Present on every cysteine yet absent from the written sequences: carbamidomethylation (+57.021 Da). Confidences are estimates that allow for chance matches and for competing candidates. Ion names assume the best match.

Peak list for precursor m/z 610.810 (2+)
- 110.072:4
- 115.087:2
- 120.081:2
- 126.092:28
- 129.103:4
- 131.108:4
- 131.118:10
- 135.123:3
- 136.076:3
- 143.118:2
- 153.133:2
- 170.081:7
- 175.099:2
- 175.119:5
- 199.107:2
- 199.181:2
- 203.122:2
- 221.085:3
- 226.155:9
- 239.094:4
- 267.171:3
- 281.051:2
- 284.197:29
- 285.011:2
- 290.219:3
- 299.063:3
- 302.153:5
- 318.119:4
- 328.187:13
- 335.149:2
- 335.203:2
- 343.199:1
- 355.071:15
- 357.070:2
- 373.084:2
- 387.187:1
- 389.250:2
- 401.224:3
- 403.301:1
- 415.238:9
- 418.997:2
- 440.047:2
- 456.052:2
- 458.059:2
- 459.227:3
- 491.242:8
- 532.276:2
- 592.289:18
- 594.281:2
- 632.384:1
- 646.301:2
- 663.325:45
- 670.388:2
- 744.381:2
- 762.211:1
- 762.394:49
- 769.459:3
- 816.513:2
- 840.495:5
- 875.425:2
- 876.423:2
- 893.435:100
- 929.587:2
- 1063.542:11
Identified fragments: {"y1 +R": 175.119, "y2 +C": 335.149, "y4 +GV": 491.242, "y5 +T": 592.289, "y6 +A": 663.325, "y7 +V": 762.394, "y8 +M": 893.435, "b2 +IK[Malonyl]": 328.187, "b3 +M": 459.227, "y6-17": 646.301, "y7-18": 744.381, "y8-18": 875.425, "int. MVA": 302.153, "y8-18 M+1": 876.423}
Match: IK[Malonyl]MVATGVCR
Assignment confidence: 0.99
Modified residues: malonylation on K2
Calculated monoisotopic mass: 1219.6053 Da
Backbone bonds with an ion: 7 of 9
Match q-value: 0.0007
Protein's organism: Mus musculus
Measured neutral mass: 1219.605 Da

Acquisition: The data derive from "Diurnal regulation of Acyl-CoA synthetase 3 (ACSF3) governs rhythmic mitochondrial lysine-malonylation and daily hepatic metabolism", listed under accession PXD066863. Derived from Mus musculus. For digestion, trypsin was used. Fragment spectra were generated by HCD and measured on Orbitrap Exploris 480.